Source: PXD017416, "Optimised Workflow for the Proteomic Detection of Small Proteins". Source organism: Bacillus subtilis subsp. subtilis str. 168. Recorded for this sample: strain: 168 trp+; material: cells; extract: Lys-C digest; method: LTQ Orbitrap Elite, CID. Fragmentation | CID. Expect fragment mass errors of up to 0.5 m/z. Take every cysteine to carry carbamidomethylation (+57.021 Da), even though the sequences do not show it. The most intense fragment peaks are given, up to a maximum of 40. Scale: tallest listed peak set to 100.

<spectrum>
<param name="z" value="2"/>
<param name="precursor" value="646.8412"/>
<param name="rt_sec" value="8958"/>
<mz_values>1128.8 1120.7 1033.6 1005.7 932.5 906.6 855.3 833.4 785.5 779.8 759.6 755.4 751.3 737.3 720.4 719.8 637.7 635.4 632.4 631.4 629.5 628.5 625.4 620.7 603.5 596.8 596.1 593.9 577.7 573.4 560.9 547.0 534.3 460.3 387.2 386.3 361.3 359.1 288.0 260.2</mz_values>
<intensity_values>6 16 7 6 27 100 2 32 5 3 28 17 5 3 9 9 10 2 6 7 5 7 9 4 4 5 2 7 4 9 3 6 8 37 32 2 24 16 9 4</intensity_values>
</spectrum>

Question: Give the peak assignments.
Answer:
ion	m/z
y3 +TLK	361.3
y4 +V	460.3
y5 +I	573.4
y7 +DA	759.6
y8 +F	906.6
y9 +V	1005.7
y10 +D	1120.7
y10++	560.9
b2 +(carb)-ED	288.0
b3 +V	387.2
b4 +F	534.3
b6 +DA	720.4
b7 +I	833.4
b8 +V	932.5
b9 +T	1033.6
b5-H2O	631.4
b10-H2O	1128.8
a3	359.1
precursor-H2O++	637.7

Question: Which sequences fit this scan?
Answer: (carb)-EDVFDAIVTLK
Confidence: 90%

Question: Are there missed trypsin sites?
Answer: No.

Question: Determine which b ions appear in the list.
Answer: b2, b3, b4, b6, b7, b8 and b9.

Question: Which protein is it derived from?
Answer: Methylthioribose-1-phosphate isomerase (mtnA, O31662), residues 39 to 49.

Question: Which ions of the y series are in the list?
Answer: y3, y4, y5, y7, y8, y9 and y10.